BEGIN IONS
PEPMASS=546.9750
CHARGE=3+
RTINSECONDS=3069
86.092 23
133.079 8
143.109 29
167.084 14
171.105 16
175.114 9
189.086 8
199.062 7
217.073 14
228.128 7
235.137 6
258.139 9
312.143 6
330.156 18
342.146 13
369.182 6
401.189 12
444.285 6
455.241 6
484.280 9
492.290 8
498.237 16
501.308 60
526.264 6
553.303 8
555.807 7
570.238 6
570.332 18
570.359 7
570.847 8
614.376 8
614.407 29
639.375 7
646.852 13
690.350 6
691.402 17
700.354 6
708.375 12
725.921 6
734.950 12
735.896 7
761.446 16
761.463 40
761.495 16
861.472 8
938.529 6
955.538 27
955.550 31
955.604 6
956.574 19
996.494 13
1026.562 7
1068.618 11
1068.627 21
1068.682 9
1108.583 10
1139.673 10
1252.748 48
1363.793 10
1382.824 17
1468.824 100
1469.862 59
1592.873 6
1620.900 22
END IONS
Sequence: GLSELALH(+57.02)FLGGVLR [highly likely, 90%]
Modifications: carbamidomethylation on H8
Mass error: -13.5 ppm
Intensity explained: 44%
Backbone bonds with an ion: 10 of 14
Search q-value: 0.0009
Precursor neutral mass: 1637.903 Da
Residues the ladder does not order: G1-L2, G12-R15
Fragment annotation:
ion	m/z
y13	1468.824
y5	501.308
y11	1252.748
y7	761.463
y8	955.550
y6	614.407
y9	1068.627
y10²⁺	570.332
y12²⁺	691.402
y10	1139.673
y12-H2O	1363.793
y5-NH3	484.280
internal LALH(+57.02)	492.290
b6-H2O	553.303
internal LH(+57.02)F	455.241
b4-H2O	369.182
y8-NH3	938.529
y4	444.285
y13-H2O²⁺	725.921

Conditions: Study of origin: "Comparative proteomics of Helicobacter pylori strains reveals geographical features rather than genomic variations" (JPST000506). Conditions of this sample: organism: Helicobacter pylori. Enzyme: trypsin.